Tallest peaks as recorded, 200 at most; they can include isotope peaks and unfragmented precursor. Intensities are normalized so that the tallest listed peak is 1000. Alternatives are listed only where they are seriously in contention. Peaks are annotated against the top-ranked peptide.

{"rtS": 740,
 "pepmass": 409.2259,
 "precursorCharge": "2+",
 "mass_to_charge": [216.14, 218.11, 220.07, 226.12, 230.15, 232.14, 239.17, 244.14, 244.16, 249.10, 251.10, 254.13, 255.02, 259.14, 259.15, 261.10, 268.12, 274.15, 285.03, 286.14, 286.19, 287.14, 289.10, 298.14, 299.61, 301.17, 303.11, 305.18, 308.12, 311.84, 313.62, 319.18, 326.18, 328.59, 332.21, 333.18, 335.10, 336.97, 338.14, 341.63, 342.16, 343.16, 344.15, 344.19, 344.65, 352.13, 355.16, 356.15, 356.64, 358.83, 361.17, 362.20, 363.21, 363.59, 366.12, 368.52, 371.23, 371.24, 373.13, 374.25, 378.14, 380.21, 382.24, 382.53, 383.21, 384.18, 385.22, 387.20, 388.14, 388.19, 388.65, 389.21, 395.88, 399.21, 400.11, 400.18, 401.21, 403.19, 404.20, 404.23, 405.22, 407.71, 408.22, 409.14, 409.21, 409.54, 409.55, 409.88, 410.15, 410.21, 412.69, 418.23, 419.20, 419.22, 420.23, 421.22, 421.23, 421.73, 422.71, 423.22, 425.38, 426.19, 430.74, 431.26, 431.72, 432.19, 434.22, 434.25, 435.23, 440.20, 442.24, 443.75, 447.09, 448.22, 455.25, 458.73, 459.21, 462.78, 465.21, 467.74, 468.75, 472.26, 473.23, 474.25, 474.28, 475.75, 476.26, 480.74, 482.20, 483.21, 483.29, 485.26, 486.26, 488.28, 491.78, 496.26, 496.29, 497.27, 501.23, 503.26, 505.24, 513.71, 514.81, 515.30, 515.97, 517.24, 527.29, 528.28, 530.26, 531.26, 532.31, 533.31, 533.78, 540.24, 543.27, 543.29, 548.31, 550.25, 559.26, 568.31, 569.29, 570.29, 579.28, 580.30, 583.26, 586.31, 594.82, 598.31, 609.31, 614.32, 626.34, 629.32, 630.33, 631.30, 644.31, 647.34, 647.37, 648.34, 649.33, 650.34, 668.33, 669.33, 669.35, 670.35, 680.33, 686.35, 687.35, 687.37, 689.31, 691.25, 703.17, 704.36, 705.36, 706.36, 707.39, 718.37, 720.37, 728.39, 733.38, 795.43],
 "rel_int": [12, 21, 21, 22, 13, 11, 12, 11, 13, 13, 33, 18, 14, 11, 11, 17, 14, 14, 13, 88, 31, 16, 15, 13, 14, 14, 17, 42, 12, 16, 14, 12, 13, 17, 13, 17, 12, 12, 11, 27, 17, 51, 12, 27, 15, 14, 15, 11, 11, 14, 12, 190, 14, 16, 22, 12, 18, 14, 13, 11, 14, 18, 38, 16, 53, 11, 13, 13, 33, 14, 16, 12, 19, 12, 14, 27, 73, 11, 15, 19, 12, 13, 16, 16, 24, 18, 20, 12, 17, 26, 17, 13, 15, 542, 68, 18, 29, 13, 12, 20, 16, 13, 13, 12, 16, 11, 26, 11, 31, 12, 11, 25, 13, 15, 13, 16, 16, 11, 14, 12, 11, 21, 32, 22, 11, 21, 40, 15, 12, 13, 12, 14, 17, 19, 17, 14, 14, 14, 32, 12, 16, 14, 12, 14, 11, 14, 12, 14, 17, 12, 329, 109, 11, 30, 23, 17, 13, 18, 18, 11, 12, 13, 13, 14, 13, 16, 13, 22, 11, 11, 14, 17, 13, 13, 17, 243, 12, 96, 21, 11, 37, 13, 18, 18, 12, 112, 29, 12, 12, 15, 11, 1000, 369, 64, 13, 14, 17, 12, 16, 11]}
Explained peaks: {"704.36": "y8+", "419.22": "y5+", "705.36": "y8+ M+1", "532.31": "y6+", "647.34": "y7+", "362.20": "y4+", "686.35": "y8-H2O+", "533.31": "y6+ M+1", "648.34": "y7+ M+1", "286.14": "b3+", "401.21": "y5-H2O+", "420.23": "y5+ M+1", "706.36": "y8+ M+2", "305.18": "y3+", "687.35": "y8-H2O+ M+1", "421.23": "y5+ M+2", "344.19": "y4-H2O+", "629.32": "y7-H2O+", "287.14": "b3+ M+1", "363.21": "y4+ M+1", "630.33": "y7-H2O+ M+1"}
Putative IDs: {"IGDIGGTGK": "99%"}
Backbone bonds with an ion: 6 of 8; Order not fixed by the main ion series: T7-K9

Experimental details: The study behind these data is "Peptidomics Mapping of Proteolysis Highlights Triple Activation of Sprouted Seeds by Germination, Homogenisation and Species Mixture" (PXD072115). Instrument = timsTOF Pro.